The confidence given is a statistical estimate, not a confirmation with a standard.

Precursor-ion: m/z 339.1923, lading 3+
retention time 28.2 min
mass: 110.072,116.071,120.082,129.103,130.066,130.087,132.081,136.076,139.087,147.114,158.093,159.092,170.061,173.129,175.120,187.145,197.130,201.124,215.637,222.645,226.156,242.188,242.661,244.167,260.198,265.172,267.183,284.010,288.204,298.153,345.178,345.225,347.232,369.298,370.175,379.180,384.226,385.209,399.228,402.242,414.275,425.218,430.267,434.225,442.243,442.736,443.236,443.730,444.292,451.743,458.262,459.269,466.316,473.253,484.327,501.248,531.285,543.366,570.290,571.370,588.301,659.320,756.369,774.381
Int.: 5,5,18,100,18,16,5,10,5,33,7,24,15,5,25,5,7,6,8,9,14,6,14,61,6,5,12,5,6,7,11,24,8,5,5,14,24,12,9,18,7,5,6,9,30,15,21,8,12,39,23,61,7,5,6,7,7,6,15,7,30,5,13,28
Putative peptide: LKWGEGTPK
P(correct): 0.99
Calculated monoisotopic mass: 1014.5498 Da | Error: +5.1 ppm | Precursor neutral mass: 1014.555 Da
Assigned peaks: y(1)+ at 147.114, y(2)+ at 244.167, y(5)+ at 531.285, y(6)+ at 588.301, y(7)+ at 774.381, y(8)++ at 451.743, b(2)+ at 242.188, y(1)-H2O+ at 129.103, y(1)-NH3+ at 130.087, y(2)-H2O+ at 226.156, y(4)-H2O+ at 384.226, y(4)-NH3+ at 385.209, y(6)-H2O+ at 570.290, y(7)-H2O+ at 756.369, y(7)-NH3++ at 379.180, y(8)-H2O++ at 442.736, internal KWGE at 501.248, imm W at 159.092

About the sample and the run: Species of origin: Homo sapiens. Digestion enzyme: trypsin. Frag. method: HCD.